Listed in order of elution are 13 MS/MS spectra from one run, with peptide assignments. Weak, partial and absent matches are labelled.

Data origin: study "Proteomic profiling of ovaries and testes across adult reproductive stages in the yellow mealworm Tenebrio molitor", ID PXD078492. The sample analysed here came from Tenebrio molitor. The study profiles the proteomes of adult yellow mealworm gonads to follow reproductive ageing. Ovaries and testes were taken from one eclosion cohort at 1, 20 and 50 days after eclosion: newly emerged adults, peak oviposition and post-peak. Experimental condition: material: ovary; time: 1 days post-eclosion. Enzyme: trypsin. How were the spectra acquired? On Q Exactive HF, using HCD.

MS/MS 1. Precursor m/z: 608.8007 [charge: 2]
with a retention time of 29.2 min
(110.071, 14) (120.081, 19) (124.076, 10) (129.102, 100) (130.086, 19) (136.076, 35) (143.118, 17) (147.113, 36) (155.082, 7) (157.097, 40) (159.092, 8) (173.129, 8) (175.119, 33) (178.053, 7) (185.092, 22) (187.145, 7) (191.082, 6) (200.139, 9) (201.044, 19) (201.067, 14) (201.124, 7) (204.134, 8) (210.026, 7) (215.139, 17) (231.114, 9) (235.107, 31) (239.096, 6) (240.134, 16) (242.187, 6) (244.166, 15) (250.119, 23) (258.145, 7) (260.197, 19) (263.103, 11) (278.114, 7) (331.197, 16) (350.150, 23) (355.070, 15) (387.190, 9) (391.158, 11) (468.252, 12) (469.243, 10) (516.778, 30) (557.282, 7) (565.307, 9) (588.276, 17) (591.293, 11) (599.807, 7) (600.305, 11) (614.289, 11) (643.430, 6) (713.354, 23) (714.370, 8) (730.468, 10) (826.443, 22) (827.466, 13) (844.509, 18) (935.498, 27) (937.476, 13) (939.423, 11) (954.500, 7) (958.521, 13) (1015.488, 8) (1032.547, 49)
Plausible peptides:
* DFQIVSH[Carbamidomethyl]GEK (65%)
* DFQIVSHGE[Carbamidomethyl]K (5%)
Peak labels for the first candidate: 129.102 [y1-H2O], 147.113 [y1], 235.107 [a2], 713.354 [y6], 826.443 [y7], 120.081 [F immonium], 130.086 [y1-NH3], 110.071 [H immonium], 937.476 [y8-NH3], 391.158 [b3], 263.103 [b2], 614.289 [y5], 469.243 [y8-NH3++], 258.145 [y2-H2O], 954.500 [y8]

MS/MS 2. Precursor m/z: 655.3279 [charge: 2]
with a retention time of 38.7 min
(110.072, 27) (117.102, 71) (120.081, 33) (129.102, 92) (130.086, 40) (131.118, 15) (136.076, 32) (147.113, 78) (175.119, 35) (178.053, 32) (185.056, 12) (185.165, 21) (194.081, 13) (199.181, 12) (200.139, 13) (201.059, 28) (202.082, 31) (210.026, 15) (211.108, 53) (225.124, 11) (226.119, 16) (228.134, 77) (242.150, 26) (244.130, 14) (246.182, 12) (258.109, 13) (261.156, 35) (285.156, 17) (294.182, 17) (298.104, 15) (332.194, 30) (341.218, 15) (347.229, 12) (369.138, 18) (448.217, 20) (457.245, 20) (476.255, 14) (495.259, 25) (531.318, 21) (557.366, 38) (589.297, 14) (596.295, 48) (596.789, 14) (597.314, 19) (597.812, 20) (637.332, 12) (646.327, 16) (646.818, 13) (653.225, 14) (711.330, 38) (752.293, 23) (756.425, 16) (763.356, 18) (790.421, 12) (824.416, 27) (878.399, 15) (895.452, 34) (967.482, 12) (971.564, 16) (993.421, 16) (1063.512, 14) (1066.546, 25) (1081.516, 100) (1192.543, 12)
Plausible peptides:
* VQGEALDTYANK isolated at M+1 (99%)
Peak labels: 1081.516 [y10], 129.102 [y1-H2O], 147.113 [y1], 228.134 [b2], 211.108 [b2-NH3], 130.086 [y1-NH3], 711.330 [y6], 261.156 [y2], 895.452 [y8], 136.076 [Y immonium], 332.194 [y3], 824.416 [y7], 495.259 [y4], 285.156 [b3], 244.130 [y2-NH3], 1063.512 [y10-H2O], 200.139 [a2], 258.109 [internal GEA], 1192.543 [y11-NH3]

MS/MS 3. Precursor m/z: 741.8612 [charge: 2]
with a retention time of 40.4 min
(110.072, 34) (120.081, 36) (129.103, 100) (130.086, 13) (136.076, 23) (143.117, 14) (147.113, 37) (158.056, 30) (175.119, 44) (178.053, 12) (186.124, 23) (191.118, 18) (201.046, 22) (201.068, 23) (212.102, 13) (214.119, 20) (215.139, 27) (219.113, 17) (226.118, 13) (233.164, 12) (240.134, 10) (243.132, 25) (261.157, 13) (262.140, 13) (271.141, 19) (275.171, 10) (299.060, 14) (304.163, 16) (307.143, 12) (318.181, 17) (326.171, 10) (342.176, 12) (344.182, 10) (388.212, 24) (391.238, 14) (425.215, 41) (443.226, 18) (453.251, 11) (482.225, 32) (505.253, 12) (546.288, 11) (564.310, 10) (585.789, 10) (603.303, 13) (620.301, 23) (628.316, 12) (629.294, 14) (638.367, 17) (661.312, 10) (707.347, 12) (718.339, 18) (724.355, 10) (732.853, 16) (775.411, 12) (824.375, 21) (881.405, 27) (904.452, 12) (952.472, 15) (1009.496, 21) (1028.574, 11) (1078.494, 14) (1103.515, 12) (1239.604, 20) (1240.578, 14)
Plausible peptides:
* AFANSSYLSQHTR isolated at M+1 (35%)
Peak labels: 175.119 [y1], 120.081 [F immonium], 110.072 [H immonium], 136.076 [Y immonium], 191.118 [a2], 219.113 [b2], 732.853 [parent-NH3++], 904.452 [y7], 628.316 [y5]

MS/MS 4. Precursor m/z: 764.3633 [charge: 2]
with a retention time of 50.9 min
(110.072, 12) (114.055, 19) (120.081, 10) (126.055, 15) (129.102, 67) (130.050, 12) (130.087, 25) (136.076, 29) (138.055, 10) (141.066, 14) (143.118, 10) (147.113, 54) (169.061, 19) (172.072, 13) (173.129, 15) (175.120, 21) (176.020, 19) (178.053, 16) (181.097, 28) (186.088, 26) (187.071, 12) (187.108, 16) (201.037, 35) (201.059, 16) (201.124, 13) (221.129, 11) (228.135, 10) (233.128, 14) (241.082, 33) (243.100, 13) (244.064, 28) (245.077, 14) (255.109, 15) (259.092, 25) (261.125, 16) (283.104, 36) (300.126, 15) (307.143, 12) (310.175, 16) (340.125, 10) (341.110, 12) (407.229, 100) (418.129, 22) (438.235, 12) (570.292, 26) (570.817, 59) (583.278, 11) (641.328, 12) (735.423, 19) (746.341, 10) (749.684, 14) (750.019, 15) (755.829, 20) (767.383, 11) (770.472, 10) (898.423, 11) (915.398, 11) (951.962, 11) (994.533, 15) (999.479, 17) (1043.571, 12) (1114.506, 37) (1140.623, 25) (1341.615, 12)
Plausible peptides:
* ANGGIDTEQAYPYK isolated at M+1 (99%)
Peak labels: 407.229 [y3], 129.102 [y1-H2O], 147.113 [y1], 1114.506 [y9], 283.104 [b4-NH3], 136.076 [Y immonium], 570.292 [y4], 186.088 [b2], 130.087 [y1-NH3], 169.061 [b2-NH3], 999.479 [y8], 310.175 [y2], 300.126 [b4], 641.328 [y5], 1341.615 [y12], 898.423 [y7], 228.135 [internal GGI]

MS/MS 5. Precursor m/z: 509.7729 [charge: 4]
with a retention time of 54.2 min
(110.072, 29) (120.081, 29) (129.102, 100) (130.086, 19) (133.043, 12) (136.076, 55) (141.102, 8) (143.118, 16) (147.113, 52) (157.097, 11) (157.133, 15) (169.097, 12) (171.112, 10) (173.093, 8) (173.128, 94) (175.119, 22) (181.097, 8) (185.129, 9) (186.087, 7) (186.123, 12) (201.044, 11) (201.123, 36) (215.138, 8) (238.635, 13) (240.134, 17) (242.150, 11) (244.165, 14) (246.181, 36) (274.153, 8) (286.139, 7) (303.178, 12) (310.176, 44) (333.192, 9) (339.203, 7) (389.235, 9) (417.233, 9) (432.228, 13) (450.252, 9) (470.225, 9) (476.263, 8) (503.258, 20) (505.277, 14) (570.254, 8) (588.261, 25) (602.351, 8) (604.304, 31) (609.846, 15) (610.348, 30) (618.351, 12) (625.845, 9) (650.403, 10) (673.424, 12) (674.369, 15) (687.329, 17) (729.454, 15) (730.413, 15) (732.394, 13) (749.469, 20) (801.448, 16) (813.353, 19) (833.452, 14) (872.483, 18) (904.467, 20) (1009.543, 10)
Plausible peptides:
* VGKDTADPAAVHAAGAGLADVK isolated at M+2 (90%)
Peak labels: 129.102 [a2], 147.113 [y1], 246.181 [y2], 110.072 [H immonium], 130.086 [y1-NH3], 872.483 [y10], 687.329 [b7], 240.134 [internal PAA], 801.448 [y9], 730.413 [y8], 674.369 [y15++], 505.277 [y11++], 157.097 [b2], 242.150 [internal AAV], 1009.543 [y11], 625.845 [y14++], 602.351 [y6], 476.263 [internal PAAVH], 186.087 [internal GAG], 339.203 [internal PAAV], 286.139 [internal ADV]

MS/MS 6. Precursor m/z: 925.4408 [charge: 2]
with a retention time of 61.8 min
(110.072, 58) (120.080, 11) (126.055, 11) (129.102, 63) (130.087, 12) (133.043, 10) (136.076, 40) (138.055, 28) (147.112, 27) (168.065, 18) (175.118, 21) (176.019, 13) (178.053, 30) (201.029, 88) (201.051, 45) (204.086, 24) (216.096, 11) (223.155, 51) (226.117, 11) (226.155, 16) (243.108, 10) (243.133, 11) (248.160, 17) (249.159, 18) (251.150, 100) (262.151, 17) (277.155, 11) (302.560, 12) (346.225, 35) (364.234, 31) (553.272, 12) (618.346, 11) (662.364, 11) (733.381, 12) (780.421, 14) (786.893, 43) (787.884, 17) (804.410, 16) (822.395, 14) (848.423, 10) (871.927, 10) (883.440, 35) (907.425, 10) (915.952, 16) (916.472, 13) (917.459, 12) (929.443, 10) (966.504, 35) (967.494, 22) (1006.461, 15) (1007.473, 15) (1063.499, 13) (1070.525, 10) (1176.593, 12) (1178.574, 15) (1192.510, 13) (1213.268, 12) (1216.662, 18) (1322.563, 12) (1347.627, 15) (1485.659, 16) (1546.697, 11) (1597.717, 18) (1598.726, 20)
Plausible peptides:
* HLIYEADSDADEQLTK isolated at M+2 (99%)
Peak labels: 251.150 [b2], 129.102 [y1-H2O], 110.072 [H immonium], 223.155 [a2], 136.076 [Y immonium], 346.225 [b3-H2O], 364.234 [b3], 147.112 [y1], 1598.726 [y14 isotope], 1597.717 [y14], 248.160 [y2], 804.410 [y7], 1007.473 [y9 isotope], 1006.461 [y9], 130.087 [y1-NH3], 618.346 [y5], 929.443 [b8]

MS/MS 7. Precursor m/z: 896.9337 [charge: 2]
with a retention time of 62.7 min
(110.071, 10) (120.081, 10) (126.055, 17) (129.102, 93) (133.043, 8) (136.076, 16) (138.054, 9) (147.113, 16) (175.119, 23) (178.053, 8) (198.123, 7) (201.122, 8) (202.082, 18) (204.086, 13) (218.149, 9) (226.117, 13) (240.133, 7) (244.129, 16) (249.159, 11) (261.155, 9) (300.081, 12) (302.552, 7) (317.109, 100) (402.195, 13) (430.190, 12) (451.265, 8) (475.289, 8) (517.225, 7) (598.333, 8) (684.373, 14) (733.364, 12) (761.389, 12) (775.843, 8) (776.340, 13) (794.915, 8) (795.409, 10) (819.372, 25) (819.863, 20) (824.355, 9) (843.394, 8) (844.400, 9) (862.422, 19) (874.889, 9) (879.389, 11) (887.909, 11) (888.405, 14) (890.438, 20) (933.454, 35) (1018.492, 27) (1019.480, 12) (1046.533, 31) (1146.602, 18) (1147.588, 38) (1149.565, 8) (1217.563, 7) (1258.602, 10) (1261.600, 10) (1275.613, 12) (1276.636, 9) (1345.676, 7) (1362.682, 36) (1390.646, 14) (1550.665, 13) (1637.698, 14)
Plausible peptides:
* SNDLSQTLAEEEEKAK isolated at M+1 (99%)
Peak labels: 317.109 [b3], 129.102 [y1-H2O], 1147.588 [y10], 1362.682 [y12], 933.454 [y8], 1046.533 [y9], 862.422 [y7], 202.082 [b2], 147.113 [y1], 888.405 [parent-NH3++ isotope], 402.195 [a4], 430.190 [b4], 733.364 [y6], 300.081 [b3-NH3], 887.909 [parent-NH3++], 1258.602 [y11-NH3], 844.400 [y7-H2O], 218.149 [y2], 475.289 [y4], 201.122 [y2-NH3], 517.225 [b5]

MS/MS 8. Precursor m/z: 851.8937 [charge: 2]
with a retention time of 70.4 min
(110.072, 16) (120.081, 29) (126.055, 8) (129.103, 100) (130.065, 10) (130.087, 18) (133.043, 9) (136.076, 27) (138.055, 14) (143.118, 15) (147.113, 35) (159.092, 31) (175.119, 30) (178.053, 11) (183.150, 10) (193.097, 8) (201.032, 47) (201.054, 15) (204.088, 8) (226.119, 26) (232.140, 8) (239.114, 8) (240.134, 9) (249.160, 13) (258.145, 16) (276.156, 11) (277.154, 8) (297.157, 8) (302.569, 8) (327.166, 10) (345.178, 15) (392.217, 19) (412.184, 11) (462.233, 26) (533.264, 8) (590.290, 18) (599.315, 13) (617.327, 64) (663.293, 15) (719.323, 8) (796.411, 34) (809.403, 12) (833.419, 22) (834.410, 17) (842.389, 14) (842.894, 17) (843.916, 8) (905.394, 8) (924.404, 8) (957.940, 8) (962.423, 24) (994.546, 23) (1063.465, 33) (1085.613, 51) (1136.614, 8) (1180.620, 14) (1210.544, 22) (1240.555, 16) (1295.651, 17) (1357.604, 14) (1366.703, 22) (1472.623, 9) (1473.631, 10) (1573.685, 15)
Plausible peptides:
* KTDFFTGGEEGAWEK isolated at M+1 (99%)
Peak labels: 129.103 [y1-H2O], 147.113 [y1], 1063.465 [y10], 159.092 [W immonium], 120.081 [F immonium], 462.233 [y3], 962.423 [y9], 1210.544 [y11], 590.290 [y5], 130.087 [y1-NH3], 842.894 [parent-NH3++], 258.145 [y2-H2O], 1240.555 [b12], 345.178 [b3], 1573.685 [y14], 842.389 [parent-H2O++], 1357.604 [y12], 276.156 [y2], 1473.631 [y13 isotope], 327.166 [b3-H2O], 1472.623 [y13], 719.323 [y6], 533.264 [y4], 905.394 [y8]

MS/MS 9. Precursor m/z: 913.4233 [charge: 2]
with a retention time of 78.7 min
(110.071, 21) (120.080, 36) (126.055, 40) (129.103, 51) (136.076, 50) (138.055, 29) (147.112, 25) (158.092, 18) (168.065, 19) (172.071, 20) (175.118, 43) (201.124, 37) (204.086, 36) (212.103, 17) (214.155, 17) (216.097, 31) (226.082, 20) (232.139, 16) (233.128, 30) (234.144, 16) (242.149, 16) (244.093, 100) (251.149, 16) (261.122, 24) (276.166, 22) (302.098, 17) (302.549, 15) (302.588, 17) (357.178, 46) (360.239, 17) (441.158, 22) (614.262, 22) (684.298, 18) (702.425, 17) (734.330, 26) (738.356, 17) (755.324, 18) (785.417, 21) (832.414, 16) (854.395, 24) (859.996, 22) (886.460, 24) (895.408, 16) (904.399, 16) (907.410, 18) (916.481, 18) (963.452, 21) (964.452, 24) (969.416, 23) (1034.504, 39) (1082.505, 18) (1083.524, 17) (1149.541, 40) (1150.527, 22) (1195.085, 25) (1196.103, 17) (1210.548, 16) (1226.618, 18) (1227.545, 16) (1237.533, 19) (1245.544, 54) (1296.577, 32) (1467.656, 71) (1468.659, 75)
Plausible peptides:
* NEIPC[Carbamidomethyl]QLDVAYGSSDR isolated at M+2 (90%)
Peak labels: 244.093 [b2], 1468.659 [y13 isotope], 1467.656 [y13], 136.076 [Y immonium], 357.178 [b3], 175.118 [y1], 216.097 [a2], 734.330 [y13++], 854.395 [y8], 969.416 [y9], 614.262 [b5], 226.082 [b2-H2O], 1082.505 [y10], 158.092 [y1-NH3], 684.298 [y6], 755.324 [y7], 1210.548 [y11]

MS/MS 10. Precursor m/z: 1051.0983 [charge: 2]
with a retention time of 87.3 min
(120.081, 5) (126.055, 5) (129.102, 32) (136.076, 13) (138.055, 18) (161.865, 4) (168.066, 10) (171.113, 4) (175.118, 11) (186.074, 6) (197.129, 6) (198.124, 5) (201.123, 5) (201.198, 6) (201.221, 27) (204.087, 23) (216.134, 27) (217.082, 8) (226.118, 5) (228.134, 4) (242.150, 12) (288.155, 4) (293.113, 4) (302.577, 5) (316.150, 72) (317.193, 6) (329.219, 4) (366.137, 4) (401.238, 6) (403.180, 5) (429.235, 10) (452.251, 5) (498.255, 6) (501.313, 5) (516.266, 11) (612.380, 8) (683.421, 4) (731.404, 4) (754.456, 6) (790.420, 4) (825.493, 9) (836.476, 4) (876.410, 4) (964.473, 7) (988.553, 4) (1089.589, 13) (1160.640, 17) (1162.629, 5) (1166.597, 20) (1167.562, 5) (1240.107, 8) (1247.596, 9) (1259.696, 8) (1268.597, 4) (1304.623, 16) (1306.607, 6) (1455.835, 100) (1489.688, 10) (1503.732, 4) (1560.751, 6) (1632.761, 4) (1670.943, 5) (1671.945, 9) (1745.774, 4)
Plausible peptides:
* TDVISKPVVATYAAAPIVQR isolated at M+2 (99%)
Peak labels: 1455.835 [y14], 316.150 [b3], 216.134 [internal SK], 1160.640 [y11], 1089.589 [y10], 136.076 [Y immonium], 175.118 [y1], 516.266 [b5], 429.235 [b4], 825.493 [y8], 1671.945 [y16 isotope], 217.082 [b2], 1259.696 [y12], 612.380 [y5], 498.255 [b5-H2O], 754.456 [y7], 197.129 [internal PV], 401.238 [a4], 201.123 [internal IS], 1670.943 [y16], 198.124 [internal SK-H2O], 288.155 [a3], 228.134 [internal VQ], 988.553 [y9], 171.113 [internal VA], 329.219 [internal ISK], 683.421 [y6]

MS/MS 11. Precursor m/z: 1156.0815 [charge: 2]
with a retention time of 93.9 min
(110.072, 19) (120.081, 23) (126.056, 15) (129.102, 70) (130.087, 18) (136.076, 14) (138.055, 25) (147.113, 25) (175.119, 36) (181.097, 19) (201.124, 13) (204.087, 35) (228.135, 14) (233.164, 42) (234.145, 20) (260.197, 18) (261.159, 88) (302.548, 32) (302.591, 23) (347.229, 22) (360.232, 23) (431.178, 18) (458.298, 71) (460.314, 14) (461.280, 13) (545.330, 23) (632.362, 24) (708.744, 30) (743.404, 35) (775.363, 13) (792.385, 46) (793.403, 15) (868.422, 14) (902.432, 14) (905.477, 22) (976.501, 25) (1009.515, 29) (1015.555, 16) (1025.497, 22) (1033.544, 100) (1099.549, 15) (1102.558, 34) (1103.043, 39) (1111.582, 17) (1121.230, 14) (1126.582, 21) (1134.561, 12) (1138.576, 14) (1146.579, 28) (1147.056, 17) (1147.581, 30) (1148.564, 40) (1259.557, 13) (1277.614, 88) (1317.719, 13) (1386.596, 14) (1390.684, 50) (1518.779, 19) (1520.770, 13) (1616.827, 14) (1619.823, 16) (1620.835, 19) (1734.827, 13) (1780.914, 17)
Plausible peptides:
* IFVTDDTKIEDGALC[Carbamidomethyl]SSPTLK isolated at M+1 (99%)
Peak labels: 1033.544 [b9], 261.159 [b2], 1277.614 [b11], 458.298 [y4], 129.102 [y1-H2O], 1390.684 [y13], 792.385 [b7], 233.164 [a2], 1148.564 [y11], 1146.579 [parent-H2O++], 147.113 [y1], 976.501 [y9], 632.362 [y6], 545.330 [y5], 360.232 [b3], 120.081 [F immonium], 905.477 [y8], 1025.497 [y19++], 1620.835 [y15 isotope], 1518.779 [b14], 130.087 [y1-NH3], 431.178 [internal VTDD], 260.197 [y2], 1147.056 [parent-NH3++], 1619.823 [y15], 1015.555 [b9-H2O], 201.124 [internal VT], 1734.827 [y16], 775.363 [y7-NH3], 461.280 [b4]

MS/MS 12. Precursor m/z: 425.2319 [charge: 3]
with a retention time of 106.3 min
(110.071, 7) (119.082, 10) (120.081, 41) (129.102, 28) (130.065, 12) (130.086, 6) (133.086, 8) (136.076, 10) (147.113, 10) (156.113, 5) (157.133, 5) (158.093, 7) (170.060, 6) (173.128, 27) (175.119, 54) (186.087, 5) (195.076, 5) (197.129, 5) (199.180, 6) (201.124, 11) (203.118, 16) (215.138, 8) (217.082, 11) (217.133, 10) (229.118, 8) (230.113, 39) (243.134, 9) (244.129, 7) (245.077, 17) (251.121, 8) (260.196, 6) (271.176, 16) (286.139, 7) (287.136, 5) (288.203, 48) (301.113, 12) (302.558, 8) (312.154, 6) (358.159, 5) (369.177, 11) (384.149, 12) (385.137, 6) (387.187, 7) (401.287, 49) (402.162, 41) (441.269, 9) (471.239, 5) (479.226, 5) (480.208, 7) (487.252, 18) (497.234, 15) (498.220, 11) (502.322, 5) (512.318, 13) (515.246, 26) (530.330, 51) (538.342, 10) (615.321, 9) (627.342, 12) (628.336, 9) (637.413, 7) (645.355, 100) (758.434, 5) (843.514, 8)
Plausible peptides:
* TQGDILDEILR isolated at M+1 (99%)
Peak labels: 645.355 [y5], 175.119 [y1], 530.330 [y4], 401.287 [y3], 288.203 [y2], 402.162 [b4], 230.113 [b2], 515.246 [b5], 487.252 [a5], 245.077 [internal DE], 271.176 [y2-NH3], 497.234 [b5-H2O], 512.318 [y4-H2O], 627.342 [y5-H2O], 384.149 [b4-H2O], 301.113 [internal QGD], 201.124 [internal DI-CO], 498.220 [b5-NH3], 217.082 [internal DE-CO], 243.134 [internal EI], 229.118 [internal DI], 215.138 [internal EI-CO], 286.139 [internal GDI], 158.093 [y1-NH3], 385.137 [b4-NH3], 287.136 [b3], 758.434 [y6], 186.087 [internal QG], 358.159 [internal LDE]

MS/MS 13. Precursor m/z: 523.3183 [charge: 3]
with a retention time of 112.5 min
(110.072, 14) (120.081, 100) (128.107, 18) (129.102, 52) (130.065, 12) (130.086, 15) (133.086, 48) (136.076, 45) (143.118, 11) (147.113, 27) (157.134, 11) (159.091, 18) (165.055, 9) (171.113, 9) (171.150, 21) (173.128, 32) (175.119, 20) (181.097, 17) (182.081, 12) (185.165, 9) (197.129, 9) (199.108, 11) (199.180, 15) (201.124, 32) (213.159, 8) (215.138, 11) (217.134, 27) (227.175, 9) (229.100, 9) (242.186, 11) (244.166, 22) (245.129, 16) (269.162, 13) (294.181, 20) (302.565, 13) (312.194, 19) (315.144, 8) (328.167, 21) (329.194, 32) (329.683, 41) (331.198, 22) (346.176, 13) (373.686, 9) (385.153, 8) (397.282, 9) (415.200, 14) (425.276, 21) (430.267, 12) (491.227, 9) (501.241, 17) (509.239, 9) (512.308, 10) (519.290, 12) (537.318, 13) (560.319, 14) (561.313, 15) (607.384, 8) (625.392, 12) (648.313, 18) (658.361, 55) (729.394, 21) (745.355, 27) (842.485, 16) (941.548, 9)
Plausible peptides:
* VTPTLIVLAPMVSPK isolated at M+2 (99%)
Peak labels: 658.361 [y6], 129.102 [y1-H2O], 329.683 [y6++], 201.124 [b2], 173.128 [a2], 147.113 [y1], 331.198 [y3], 244.166 [y2], 425.276 [internal PTLI], 328.167 [internal PMV], 729.394 [y7], 294.181 [internal PTL-H2O], 312.194 [internal PTL], 842.485 [y8], 561.313 [y5], 130.086 [y1-NH3], 415.200 [internal PMVS], 625.392 [b6], 430.267 [y4], 512.308 [b5], 941.548 [y9], 397.282 [internal IVLA], 607.384 [b6-H2O]